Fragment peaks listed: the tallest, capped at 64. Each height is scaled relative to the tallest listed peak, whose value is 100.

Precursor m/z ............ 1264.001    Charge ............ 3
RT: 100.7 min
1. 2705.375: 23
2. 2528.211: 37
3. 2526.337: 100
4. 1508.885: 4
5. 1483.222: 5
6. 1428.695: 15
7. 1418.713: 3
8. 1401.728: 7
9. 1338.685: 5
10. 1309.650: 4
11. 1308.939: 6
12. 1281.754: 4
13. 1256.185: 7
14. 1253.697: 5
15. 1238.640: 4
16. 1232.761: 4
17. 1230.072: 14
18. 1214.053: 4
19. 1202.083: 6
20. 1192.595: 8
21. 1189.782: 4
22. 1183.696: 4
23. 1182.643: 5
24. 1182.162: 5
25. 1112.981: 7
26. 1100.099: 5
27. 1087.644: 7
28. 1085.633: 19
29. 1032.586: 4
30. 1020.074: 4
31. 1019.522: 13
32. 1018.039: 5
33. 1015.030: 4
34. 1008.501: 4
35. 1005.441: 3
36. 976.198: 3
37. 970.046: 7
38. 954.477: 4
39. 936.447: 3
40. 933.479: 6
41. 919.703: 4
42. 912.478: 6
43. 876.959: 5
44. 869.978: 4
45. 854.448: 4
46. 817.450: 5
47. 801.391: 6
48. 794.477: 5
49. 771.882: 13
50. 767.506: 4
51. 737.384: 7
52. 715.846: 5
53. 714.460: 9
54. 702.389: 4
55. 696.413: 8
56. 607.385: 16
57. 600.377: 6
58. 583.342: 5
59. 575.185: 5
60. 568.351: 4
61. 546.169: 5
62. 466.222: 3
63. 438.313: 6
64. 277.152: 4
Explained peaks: [(737.384, "y7"), (1428.695, "y13"), (1018.039, "y19^2+"), (2705.375, "y25"), (277.152, "b2 +YI"), (600.377, "b5 +LPL"), (1085.633, "b10"), (1281.754, "b12 +PV"), (1508.885, "b14 +QV")]
Potential peptides:
1. YILPLIIMGAPVQVSC(cam)PVSPLLPTVSC(cam)FSSGM(ox)IVK [60%]
Measured neutral mass: 3788.981 Da

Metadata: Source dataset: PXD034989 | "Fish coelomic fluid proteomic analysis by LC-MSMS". Protein cleavage by trypsin. Note that the instrument was timsTOF Pro.